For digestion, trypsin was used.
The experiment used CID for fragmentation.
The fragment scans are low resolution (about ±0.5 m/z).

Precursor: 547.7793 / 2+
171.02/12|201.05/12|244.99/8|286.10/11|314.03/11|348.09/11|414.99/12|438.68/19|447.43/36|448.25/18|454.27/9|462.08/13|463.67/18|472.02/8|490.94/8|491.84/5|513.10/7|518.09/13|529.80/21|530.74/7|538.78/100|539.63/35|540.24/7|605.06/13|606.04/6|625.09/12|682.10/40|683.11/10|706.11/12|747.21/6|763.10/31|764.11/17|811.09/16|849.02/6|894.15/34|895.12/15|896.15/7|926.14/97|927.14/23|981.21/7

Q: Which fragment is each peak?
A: 348.09 = y3 | 518.09 = y5 | 605.06 = y6 | 706.11 = y7 | 763.10 = y8 | 894.15 = y9 | 447.43 = y9 2+ | 981.21 = y10 | 490.94 = y10 2+ | 201.05 = b2 | 747.21 = b8 | 438.68 = y9-H2O 2+ | 314.03 = b3-H2O | 472.02 = b5-H2O | 462.08 = a5 | 538.78 = parent-H2O 2+ | 606.04 = y6 M+1 | 764.11 = y8 M+1 | 895.12 = y9 M+1

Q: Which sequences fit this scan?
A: ISMGTSAVNSK
Confidence: 99%

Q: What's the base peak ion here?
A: At m/z 538.78 the ion is parent-H2O 2+, which denotes the whole peptide after loss of water.

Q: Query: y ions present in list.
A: y3, y5, y6, y7, y8, y9 and y10.